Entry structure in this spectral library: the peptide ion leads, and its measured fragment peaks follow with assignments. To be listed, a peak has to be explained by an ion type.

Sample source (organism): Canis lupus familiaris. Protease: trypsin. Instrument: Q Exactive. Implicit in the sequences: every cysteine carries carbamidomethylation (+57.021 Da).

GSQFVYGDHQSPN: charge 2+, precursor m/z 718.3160
120.081	13	imm(F)
136.075	11	imm(Y)
213.086	26	y2-NH3
230.113	100	y2
255.108	16	b3-H2O
273.119	45	b3
276.134	10	QF internal
392.194	12	a4
420.188	19	b4
582.264	15	y5
754.315	37	y7
917.375	69	y8
1016.440	13	y9
1163.514	12	y10
Certainty: confident, 99%